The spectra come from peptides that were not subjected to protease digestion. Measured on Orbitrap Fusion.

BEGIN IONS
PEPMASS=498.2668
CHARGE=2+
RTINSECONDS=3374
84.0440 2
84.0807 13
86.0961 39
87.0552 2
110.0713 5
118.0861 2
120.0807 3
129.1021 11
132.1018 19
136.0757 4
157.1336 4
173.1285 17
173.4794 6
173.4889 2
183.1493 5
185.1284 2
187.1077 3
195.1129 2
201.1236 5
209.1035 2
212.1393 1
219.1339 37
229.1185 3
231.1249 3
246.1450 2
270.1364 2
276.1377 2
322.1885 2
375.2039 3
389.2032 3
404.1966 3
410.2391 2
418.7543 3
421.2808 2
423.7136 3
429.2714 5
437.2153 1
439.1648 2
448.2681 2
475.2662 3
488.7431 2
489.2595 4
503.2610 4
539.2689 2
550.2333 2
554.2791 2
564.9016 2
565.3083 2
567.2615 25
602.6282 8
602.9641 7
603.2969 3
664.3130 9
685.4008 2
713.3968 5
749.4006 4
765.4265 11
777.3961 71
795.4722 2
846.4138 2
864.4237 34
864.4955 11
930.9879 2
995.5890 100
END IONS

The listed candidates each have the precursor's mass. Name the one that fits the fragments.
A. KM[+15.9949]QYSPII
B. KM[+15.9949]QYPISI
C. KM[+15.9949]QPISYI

B fits best.

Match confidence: 99%
Peak assignments:
y1+ 132.1018
y2+ 219.1339
y4+ 429.2714
b2+ 276.1377
b3+ 404.1966
b4+ 567.2615
b5+ 664.3130
b6+ 777.3961
b6++ 389.2032
b7+ 864.4237
y2-H2O+ 201.1236
b2-CH4SO+ 212.1393
b4-CH4SO+ 503.2610
b4-NH3+ 550.2333
b6-CH4SO+ 713.3968
b7-H2O+ 846.4138
b7-H2O++ 423.7136
a4+ 539.2689
a6+ 749.4006
precursor-H2O++ 489.2595
M[+15.9949]QY internal 439.1648
imm(Q-NH3) 84.0440
imm(K-NH3) 84.0807
imm(L/I) 86.0961
imm(Y) 136.0757